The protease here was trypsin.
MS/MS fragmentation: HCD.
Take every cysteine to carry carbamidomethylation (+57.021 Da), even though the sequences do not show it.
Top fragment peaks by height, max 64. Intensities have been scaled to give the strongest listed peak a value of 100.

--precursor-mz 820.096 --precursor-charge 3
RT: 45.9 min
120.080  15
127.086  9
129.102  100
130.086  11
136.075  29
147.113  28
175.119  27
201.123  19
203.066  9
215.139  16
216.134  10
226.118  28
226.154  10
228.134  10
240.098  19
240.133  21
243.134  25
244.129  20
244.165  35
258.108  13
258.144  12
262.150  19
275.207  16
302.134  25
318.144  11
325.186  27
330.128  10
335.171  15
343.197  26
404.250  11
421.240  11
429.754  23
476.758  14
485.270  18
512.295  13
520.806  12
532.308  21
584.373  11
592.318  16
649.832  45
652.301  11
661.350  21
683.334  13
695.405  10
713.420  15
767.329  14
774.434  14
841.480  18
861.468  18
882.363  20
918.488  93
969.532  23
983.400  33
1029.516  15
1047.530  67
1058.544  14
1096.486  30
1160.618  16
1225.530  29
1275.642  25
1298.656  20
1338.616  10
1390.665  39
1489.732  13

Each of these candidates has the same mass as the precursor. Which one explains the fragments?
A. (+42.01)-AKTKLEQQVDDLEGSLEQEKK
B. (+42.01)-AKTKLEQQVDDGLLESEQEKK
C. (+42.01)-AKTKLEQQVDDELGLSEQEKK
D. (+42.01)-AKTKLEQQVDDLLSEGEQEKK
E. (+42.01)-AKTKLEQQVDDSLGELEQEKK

The answer is A.

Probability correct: 99%
Peak annotations:
ion	m/z
y1-H2O	129.102
y1-NH3	130.086
y1	147.113
int SL	201.123
int LE-CO	215.139
int QV	228.134
int EQ-H2O	240.098
int LE	243.134
int EQ	258.108
y4-NH3^2	258.144
y2	275.207
b3-H2O	325.186
int VDD	330.128
b3	343.197
y3	404.250
b7^2	421.240
b8-NH3^2	476.758
b8^2	485.270
y4	532.308
b5	584.373
b10^2	592.318
b11^2	649.832
y5	661.350
b6-H2O	695.405
b6	713.420
y6	774.434
b7	841.480
y7	861.468
y8	918.488
b8	969.532
y9-H2O	1029.516
y9	1047.530
y18^2	1058.544
y10	1160.618
y11	1275.642
b11	1298.656
y12	1390.665
y13	1489.732